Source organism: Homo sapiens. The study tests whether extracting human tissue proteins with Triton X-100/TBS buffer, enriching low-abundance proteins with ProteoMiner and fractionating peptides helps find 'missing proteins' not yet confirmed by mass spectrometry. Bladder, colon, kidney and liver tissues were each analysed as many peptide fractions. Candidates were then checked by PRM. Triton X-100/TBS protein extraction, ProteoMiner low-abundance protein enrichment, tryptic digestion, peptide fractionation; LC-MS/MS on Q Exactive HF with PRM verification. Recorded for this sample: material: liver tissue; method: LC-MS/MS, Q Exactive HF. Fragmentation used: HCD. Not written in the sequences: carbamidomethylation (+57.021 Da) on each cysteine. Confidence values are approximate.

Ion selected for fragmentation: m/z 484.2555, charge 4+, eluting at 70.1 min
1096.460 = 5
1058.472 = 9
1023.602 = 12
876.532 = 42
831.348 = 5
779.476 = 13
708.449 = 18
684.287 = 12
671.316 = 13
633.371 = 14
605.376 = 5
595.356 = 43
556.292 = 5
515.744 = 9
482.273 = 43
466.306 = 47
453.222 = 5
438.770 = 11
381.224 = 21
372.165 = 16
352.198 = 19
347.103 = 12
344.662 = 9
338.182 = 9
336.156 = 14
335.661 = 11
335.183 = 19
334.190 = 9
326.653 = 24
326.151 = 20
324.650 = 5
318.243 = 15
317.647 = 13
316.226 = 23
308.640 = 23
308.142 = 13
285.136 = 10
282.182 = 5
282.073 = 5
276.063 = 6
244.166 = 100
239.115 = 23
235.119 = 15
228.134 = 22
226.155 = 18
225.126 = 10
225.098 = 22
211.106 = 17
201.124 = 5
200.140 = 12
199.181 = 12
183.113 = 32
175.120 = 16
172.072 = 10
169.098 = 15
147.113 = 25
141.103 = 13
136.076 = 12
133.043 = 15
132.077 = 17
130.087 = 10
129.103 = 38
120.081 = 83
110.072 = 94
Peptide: LNCDALSHFPALLTHPK (prob. 0.99)
PTMs: only the fixed ones
Elemental formula: C87H136N24O24S
Error: +2.5 ppm
Backbone bonds with an ion: 10 of 16
Protein's organism: Homo sapiens
Observed mass: 1932.993 Da
Order not fixed by the main ion series: L1-N2, C3-H8
Assignments:
H immonium: 110.072
F immonium: 120.081
y1-H2O: 129.103
y1-NH3: 130.087
C(cam) immonium: 133.043
int(PA-CO): 141.103
y1: 147.113
int(PA): 169.098
int(LS-H2O): 183.113
a2: 200.140
int(LS): 201.124
b2-NH3: 211.106
int(SH): 225.098
y2-H2O: 226.155
b2: 228.134
int(HP): 235.119
int(TH): 239.115
y2: 244.166
int(CD): 276.063
int(PAL): 282.182
int(HF): 285.136
int(LTH-H2O): 334.190
int(LSH): 338.182
int(CDA): 347.103
int(LTH): 352.198
int(SHF): 372.165
y3: 381.224
y8^2: 438.770
int(HFPA): 453.222
y4: 482.273
y5: 595.356
int(PALLTH): 633.371
y6: 708.449
y7: 779.476
y8: 876.532
y9: 1023.602
b9: 1058.472